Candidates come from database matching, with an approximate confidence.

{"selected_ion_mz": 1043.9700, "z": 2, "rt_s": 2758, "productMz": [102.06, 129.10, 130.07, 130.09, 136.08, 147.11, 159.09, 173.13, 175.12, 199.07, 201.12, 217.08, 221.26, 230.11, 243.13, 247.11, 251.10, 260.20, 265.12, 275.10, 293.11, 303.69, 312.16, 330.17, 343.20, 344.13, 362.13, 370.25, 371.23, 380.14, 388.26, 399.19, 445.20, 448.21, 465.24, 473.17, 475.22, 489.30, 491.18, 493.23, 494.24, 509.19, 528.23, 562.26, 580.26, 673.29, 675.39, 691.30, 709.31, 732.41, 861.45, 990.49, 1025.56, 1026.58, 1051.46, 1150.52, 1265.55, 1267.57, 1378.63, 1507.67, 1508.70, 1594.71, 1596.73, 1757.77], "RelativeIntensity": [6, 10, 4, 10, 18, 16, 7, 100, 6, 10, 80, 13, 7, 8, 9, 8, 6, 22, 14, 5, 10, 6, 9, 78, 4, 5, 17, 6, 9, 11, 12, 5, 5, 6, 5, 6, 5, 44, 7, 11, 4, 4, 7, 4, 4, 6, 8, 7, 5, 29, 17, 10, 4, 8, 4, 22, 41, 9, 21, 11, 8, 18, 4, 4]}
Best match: SIEYSELDC[+57.0215]EEGWTQLK
Confidence in the match: 0.99
Modified residues: carbamidomethylation on C9
Formula: C90H135N21O34S
Mass error: +2.6 ppm
Explained intensity: 86%
Bonds covered: 15 of 16
Species: Homo sapiens
Measured neutral mass: 2085.925 Da
Specificity: one end was not made by the enzyme
Order taken from the database: S1-I2
Peak identities:
147.11,y1
260.20,y2
388.26,y3
489.30,y4
675.39,y5
732.41,y6
861.45,y7
990.49,y8
1150.52,y9
1265.55,y10
1378.63,y11
1507.67,y12
1594.71,y13
1757.77,y14
201.12,b2
330.17,b3
493.23,b4
580.26,b5
709.31,b6
129.10,y1-H2O
130.09,y1-NH3
370.25,y3-H2O
371.23,y3-NH3
312.16,b3-H2O
475.22,b4-H2O
562.26,b5-H2O
691.30,b6-H2O
173.13,a2
465.24,a4
199.07,internal SE-H2O
217.08,internal SE
230.11,internal TQ
243.13,internal IE
251.10,internal YS
265.12,internal EY-CO
275.10,internal EY-H2O
293.11,internal EY
343.20,internal TQL
362.13,internal EYS-H2O
380.14,internal EYS
445.20,internal SELD
102.06,imm E
136.08,imm Y
159.09,imm W

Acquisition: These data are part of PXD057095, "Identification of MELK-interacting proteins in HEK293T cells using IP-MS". Source species: Homo sapiens. Sample details: strain: HEK293T; material: cell lysate; extract: anti-FLAG immunoprecipitate, 3×FLAG peptide eluate; time: 48 h after transfection. Peptides were generated by digestion with trypsin. The instrument was Q Exactive HF, and the fragmentation method was HCD.